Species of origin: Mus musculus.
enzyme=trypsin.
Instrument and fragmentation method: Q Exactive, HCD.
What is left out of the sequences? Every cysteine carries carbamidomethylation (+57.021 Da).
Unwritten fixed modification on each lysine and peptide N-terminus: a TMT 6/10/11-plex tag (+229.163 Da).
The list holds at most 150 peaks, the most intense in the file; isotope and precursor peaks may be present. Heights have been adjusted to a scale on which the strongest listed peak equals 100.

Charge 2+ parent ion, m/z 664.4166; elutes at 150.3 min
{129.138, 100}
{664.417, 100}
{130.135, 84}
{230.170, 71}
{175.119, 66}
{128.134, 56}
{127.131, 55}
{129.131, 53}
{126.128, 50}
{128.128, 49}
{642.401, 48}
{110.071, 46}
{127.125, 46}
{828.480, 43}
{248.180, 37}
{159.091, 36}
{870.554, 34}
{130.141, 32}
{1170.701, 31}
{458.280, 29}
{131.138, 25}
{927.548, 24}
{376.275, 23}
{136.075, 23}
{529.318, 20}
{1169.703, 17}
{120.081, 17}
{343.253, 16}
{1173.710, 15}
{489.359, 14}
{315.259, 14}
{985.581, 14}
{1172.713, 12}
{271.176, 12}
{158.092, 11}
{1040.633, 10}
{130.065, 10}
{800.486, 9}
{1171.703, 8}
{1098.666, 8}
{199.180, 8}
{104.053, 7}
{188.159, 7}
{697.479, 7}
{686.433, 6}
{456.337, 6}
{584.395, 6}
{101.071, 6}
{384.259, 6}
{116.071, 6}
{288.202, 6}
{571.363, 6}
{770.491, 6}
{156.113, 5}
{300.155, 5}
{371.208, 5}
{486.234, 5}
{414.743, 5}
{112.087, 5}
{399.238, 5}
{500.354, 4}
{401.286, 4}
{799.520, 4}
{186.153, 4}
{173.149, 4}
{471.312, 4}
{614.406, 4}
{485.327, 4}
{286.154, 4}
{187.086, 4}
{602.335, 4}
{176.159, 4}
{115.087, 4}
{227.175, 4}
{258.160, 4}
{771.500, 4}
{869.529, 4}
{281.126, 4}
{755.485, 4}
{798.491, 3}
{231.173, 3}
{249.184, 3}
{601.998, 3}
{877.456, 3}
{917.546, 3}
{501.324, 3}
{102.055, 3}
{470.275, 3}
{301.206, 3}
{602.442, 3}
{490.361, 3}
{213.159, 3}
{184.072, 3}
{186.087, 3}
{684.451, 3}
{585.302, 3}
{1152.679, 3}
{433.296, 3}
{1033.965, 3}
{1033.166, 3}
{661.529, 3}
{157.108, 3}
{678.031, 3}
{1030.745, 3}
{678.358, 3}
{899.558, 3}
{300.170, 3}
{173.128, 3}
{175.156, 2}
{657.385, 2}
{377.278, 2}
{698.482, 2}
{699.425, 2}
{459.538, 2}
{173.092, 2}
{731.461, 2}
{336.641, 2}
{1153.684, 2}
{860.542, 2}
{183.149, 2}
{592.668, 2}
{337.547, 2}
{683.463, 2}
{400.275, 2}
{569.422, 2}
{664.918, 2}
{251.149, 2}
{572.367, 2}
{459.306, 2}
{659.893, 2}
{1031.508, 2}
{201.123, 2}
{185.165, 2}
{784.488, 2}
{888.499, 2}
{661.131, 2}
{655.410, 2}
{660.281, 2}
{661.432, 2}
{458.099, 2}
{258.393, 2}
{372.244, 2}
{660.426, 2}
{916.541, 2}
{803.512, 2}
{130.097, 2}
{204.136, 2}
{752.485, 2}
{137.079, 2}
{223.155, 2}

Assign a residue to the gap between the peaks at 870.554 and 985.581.
A difference of 115.027 is observed; it matches aspartate (D), residue mass 115.027.

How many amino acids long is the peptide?
9 amino acid residues.

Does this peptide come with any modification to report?
No modifications to list.

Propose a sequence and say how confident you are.
LDALWVLLR (prob. 0.99)

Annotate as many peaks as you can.
112.087 imm(R-NH3); 126.128 reporter; 127.125 reporter; 127.131 reporter; 128.128 reporter; 128.134 reporter; 129.131 reporter; 129.138 reporter; 130.135 reporter; 130.141 reporter; 131.138 reporter; 157.108 y1-H2O; 158.092 y1-NH3; 159.091 imm(W); 175.119 y1; 185.165 internal VL-CO; 199.180 internal LL-CO; 213.159 internal VL; 227.175 internal LL; 230.170 whole tag; 231.173 whole tag isotope; 258.160 internal WV-CO; 271.176 y2-NH3; 286.154 internal WV; 288.202 y2; 300.155 internal DAL; 300.170 internal LW; 315.259 a1; 343.253 b1; 371.208 internal ALW; 384.259 y3-NH3; 399.238 internal LWV; 401.286 y3; 458.280 b2; 470.275 internal ALWV; 486.234 internal DALW; 500.354 y4; 501.324 a3; 529.318 b3; 614.406 a4; 642.401 b4; 655.410 parent-H2O++; 664.417 parent++; 664.918 parent++ isotope; 686.433 y5; 799.520 y6; 800.486 a5; 828.480 b5; 870.554 y7; 899.558 a6; 927.548 b6; 985.581 y8; 1040.633 b7

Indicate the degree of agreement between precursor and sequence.
The expected m/z is 664.4186, making the error -3.0 ppm.

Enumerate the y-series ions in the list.
y1, y2, y3, y4, y5, y6, y7 and y8.